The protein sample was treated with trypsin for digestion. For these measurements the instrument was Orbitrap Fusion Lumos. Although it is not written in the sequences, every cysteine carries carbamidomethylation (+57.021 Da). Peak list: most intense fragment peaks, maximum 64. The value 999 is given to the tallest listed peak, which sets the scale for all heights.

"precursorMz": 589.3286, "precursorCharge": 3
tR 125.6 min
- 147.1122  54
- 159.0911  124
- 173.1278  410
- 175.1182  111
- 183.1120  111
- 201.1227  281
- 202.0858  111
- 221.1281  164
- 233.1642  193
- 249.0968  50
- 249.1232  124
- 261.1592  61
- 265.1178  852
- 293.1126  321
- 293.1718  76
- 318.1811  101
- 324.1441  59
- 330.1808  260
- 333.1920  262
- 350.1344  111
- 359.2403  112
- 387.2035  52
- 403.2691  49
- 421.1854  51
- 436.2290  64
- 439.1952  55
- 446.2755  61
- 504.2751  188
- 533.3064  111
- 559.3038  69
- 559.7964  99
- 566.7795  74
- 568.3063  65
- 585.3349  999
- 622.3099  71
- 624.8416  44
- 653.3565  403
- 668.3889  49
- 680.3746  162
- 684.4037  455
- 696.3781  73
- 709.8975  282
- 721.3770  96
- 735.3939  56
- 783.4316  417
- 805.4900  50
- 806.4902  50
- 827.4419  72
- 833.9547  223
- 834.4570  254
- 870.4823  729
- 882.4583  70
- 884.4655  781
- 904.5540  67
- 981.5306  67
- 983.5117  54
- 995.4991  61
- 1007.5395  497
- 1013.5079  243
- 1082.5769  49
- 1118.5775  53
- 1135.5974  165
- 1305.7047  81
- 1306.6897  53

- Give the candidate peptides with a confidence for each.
  VTFLGLQHWVPELAR
How sure: 99%

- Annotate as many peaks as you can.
  585.33: y5; 870.48: y7; 1007.54: y8; 684.40: y6; 783.43: y13(2+); 173.13: a2; 653.36: y11(2+); 709.90: y12(2+); 201.12: b2; 330.18: b3-H2O; 834.46: y14(2+) 13C; 833.95: y14(2+); 233.16: FL-CO internal; 504.28: y8(2+); 1135.60: y9; 221.13: TF-CO internal; 249.12: TF internal; 159.09: W immonium; 359.24: y3; 183.11: b2-H2O; 175.12: y1; 318.18: FLG internal; 1305.70: y11; 293.17: y5(2+); 559.30: y9-H2O(2+); 568.31: y9(2+); 436.23: GLQH internal; 261.16: FL internal; 324.14: HW internal; 1118.58: y9-NH3; 1082.58: b9; 624.84: y10(2+)
Looks chimeric with: YEGFFSLWK, 2+, precursor 588.79. Ions: 147.11: y1; 293.11: b2; 333.19: y2; 350.13: b3; 446.28: y3; 533.31: y4; 680.37: y5; 827.44: y6; 884.47: y7; 1013.51: y8